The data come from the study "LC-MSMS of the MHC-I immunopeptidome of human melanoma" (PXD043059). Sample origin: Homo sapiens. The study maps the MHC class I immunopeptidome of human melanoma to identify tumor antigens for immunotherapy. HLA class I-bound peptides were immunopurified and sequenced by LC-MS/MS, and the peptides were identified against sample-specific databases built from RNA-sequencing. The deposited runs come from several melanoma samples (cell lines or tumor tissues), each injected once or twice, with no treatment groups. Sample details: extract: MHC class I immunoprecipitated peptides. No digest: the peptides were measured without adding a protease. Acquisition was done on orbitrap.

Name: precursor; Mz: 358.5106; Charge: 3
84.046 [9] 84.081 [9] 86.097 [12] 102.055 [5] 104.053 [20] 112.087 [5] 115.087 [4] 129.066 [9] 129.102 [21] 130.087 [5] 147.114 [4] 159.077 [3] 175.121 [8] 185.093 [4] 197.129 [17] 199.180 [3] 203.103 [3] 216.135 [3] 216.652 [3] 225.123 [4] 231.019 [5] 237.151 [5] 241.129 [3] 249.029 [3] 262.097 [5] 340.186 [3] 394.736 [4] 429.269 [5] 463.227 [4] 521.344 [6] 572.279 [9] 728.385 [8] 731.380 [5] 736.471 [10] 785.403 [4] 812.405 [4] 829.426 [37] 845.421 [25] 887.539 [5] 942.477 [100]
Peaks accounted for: 175.121 y1 +R, 237.151 y4²⁺ +ARA, 731.380 y6 +EE, 845.421 y7 +N, 942.477 y8 +P, 463.227 y8-NH3²⁺, 84.046 immonium E-H2O, 102.055 immonium E, 104.053 immonium M, 112.087 immonium R-NH3
Peptide: MPNEEARAR
Assignment confidence: high, 95%
Modified residues: none
Calculated mass: 1072.5084 Da
Error: +1.5 ppm
Intensity explained: 46%
Bond coverage: 5 of 8
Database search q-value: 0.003
Protein: 26S proteasome regulatory subunit 6A (PSMC3, P17980)
Residues: 356-364
Organism: Homo sapiens
Order not fixed by the main ion series: A6-A8